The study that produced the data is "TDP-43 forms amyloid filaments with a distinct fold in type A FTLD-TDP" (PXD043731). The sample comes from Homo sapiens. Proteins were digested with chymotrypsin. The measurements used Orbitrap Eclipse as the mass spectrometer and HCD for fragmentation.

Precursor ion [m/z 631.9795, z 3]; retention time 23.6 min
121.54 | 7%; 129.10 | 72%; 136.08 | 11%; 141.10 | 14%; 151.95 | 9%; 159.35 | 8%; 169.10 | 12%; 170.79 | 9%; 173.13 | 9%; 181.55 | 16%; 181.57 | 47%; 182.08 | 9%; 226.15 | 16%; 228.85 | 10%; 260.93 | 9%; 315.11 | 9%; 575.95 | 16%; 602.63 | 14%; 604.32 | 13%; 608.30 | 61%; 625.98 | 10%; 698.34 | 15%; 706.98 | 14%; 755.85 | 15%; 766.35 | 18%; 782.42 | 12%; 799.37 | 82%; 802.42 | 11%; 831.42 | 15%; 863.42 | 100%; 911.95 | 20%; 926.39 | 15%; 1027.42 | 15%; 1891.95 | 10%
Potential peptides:
  APKSDRIVTC(+57.02)GADRNAY (firm, 99%)
Modifications: carbamidomethylation on C10 | Chemical formula: C78H128N26O27S | Calculated mass: 1892.9163 Da | Mass error: +0.2 ppm | Bonds covered: 9 of 16 | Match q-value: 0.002 | Source protein: Actin-related protein 2/3 complex subunit 1A (ARPC1A, Q92747) | Organism: Homo sapiens | Measured neutral mass: 1892.917 Da | Order not fixed by the main ion series: R6-V8, G11-A16
Annotated peaks: y1 (182.08) | y7 (766.35) | y8 (926.39) | y9 (1027.42) | y12 2+ (698.34) | y13 2+ (755.85) | y14 2+ (799.37) | y15 2+ (863.42) | y15 3+ (575.95) | y16 2+ (911.95) | y16 3+ (608.30) | b2 (169.10) | a2 (141.10) | parent-H2O 3+ (625.98) | internal PK (226.15) | Y immonium (136.08)